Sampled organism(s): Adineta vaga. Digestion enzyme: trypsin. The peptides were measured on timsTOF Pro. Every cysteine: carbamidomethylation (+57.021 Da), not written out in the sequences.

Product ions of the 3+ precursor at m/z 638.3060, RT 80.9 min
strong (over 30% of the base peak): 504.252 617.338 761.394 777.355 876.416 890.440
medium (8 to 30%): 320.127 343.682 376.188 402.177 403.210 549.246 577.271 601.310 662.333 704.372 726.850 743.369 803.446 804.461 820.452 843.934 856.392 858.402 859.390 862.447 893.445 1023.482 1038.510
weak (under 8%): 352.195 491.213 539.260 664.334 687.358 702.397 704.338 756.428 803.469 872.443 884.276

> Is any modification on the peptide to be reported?
Negative.

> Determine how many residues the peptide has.
Its length is 16 residues.

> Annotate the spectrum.
- y6-H2O(2+), 343.682
- internal FLD, 376.188
- b3, 402.177
- y3, 403.210
- internal DLFD, 491.213
- y4, 504.252
- b4, 549.246
- y5, 617.338
- b5, 662.333
- y6, 704.372
- y7-H2O, 743.369
- y7, 761.394
- b6, 777.355
- y8-H2O, 858.402
- y8-NH3, 859.390
- a7, 862.447
- b7-H2O, 872.443
- y8, 876.416
- b7, 890.440
- y9, 1023.482

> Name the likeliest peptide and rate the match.
1. THYFLDLFDGSLTNNR | 0.90

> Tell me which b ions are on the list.
b3, b4, b5, b6 and b7.

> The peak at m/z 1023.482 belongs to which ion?
m/z: 1023.482 | Ion: y9 | Description: the last 9 residues (FDGSLTNNR), charge 1+

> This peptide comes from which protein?
asparagine--tRNA ligase (EDS130_LOCUS2135, A0A813PTH7, Adineta ricciae), residues 59 to 74; the same sequence is also encoded elsewhere (other genes: 5).